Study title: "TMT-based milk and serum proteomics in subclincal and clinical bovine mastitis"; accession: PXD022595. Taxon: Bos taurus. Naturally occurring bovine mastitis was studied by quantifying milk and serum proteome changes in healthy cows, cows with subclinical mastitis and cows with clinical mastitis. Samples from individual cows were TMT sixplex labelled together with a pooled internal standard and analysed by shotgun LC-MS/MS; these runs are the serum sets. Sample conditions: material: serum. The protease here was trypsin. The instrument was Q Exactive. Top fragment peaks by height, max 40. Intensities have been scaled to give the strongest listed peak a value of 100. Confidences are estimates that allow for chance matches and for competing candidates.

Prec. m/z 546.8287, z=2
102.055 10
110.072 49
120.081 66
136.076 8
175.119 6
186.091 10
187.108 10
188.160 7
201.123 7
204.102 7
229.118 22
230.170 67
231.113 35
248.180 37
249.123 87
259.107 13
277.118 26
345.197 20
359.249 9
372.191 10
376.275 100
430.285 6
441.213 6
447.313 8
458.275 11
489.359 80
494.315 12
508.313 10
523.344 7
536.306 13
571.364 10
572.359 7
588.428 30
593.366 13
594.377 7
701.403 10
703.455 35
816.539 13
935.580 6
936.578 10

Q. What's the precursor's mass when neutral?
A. The m/z less the proton mass (1.00728), all multiplied by 2, is 1091.643 Da.

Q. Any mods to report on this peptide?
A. Yes, specifically a TMT 6/10/11-plex tag on K7.

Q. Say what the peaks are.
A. 376.275 (y1), 489.359 (y2), 588.428 (y3), 703.455 (y4), 816.539 (y5), 277.118 (b2), 359.249 (y1-NH3), 259.107 (b2-H2O), 372.191 (b3-H2O), 102.055 (a1), 249.123 (a2), 201.123 (internal-LD-CO), 229.118 (internal-LD), 120.081 (imm(F)), 230.170 (intact tag)

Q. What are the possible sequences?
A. EFLDVIK[TMT6plex] - 99%